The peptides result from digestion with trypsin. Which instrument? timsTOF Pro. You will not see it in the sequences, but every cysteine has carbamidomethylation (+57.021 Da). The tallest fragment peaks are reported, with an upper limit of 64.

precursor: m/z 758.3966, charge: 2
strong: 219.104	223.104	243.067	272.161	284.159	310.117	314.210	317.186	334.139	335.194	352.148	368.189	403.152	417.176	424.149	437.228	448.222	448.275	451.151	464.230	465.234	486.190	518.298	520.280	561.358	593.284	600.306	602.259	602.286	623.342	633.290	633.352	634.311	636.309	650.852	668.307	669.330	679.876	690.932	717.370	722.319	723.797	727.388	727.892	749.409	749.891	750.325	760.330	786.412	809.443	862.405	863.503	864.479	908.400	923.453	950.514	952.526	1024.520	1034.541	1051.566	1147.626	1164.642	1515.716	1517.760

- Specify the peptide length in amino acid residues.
  14 residues long.

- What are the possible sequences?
  SYTLTSNTSLITSK, probability 98%

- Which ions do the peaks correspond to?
  y_10+ = 1051.566 | b_3+ = 352.148 | y_9+ = 950.514 | y_4+ = 448.275 | y_12++ = 633.352 | a_2+ = 223.104 | y_5+ = 561.358 | y_3+ = 335.194 | b_4+ = 465.234 | y_11+ = 1164.642 | y_11-NH3+ = 1147.626 | int SLI = 314.210 | b_7-NH3+ = 750.325 | b_3-H2O+ = 334.139 | precursor-NH3++ = 749.891 | y_10-NH3+ = 1034.541 | y_3-H2O+ = 317.186

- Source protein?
  Outer membrane receptor for ferrienterochelin and colicins (SAMN05444388_101491, A0A1M5GNE7), residues 38 to 51; number of other genes with the same peptide: 2.

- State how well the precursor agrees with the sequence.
  Calculated m/z: 758.3987; error: -2.7 ppm.

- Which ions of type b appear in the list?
  b3 and b4.

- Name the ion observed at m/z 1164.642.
  Peak m/z 1164.642 -> y_11+: the last 11 residues (LTSNTSLITSK), charge 1+.